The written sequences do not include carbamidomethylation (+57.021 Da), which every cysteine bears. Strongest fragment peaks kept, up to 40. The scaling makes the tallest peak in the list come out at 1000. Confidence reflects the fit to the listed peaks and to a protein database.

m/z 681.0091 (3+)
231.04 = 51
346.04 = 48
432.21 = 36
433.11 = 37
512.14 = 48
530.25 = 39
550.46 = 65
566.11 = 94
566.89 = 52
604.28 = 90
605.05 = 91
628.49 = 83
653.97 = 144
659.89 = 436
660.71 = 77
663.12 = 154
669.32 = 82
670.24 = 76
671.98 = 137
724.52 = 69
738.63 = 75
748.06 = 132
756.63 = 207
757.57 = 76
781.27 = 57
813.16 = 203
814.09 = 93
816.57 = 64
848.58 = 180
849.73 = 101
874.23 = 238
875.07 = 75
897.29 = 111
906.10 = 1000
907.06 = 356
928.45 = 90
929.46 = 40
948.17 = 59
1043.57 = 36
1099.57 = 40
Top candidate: TQ[Deamidated]DALQQRPSVLHNTGM[Oxidation]K
Certainty: 0.95
Also possible: -
Modified residues: deamidation on Q2 and oxidation on M17; Chemical formula: C84H141N27O30S; Calculated monoisotopic mass: 2040.0058 Da; Intensity explained: 50%
Assignments: 816.57 y7; 1099.57 y10; 550.46 y10^2; 628.49 y11^2; 756.63 y13^2; 813.16 y14^2; 848.58 y15^2; 906.10 y16^2; 231.04 b2; 346.04 b3; 530.25 b5; 738.63 b13^2; 874.23 b16^2; 948.17 b17^2; 512.14 b5-18; 566.11 y5 or y15^3; 604.28 b11-18^2 or y16^3

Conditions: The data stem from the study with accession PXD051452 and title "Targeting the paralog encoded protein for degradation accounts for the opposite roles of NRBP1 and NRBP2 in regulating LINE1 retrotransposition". This one is from Homo sapiens. Conditions of this sample: strain: MCF-7; material: cells; extract: immunoprecipitate, in-gel trypsin digest. Enzyme: trypsin. Fragment masses are of low resolution, good to about 0.5 m/z.